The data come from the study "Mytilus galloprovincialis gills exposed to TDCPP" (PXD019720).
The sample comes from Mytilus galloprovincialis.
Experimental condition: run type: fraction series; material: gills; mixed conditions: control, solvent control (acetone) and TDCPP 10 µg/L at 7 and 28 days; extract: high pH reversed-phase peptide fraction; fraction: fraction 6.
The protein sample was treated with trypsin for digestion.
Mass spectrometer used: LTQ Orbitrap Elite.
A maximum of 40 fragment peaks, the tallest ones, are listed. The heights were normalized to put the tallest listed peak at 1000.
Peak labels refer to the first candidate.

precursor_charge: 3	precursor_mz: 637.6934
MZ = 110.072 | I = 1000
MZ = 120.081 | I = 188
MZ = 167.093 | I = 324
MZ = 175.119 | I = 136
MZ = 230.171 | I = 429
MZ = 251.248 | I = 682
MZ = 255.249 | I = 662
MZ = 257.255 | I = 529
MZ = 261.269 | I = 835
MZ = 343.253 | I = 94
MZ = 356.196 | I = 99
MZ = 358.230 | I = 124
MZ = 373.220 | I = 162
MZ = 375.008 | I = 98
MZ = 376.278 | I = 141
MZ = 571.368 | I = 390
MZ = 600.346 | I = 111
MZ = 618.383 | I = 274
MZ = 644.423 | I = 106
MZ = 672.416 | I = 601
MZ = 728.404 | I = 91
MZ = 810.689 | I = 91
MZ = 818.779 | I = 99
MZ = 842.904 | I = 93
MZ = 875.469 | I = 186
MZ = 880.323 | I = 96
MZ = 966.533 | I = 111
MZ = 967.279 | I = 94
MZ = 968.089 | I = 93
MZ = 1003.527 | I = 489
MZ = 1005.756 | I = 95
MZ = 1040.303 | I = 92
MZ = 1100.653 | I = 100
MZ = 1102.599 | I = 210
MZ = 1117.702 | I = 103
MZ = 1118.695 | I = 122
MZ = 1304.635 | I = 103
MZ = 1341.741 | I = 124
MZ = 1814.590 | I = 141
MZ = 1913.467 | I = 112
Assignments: Imm-H (110.07), b4 (672.42), y8 (1003.53), tag ion (230.17), b3 (571.37), y9 (1102.60), Imm-F (120.08), y7 (875.47), y3 (373.22), y1 (175.12), y5 (600.35), y3-17 (356.20), b1 (343.25), y6 (728.40)
Putative peptide: [TMT6plex]-ILDTHVQFQNIPTR (99%)
Formula: C83[13C]4H140N23[15N]O24 | Backbone bonds with an ion: 10 of 13 | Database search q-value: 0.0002 | Source protein: Sulfotransferase domain-containing protein (MGAL_10B054533, A0A8B6GPR0) | Residues: 112-125 | Species: Mytilus galloprovincialis | Precursor neutral mass: 1910.058 Da | Stretches of unproven order: L2-D3, N10-I11, P12-T13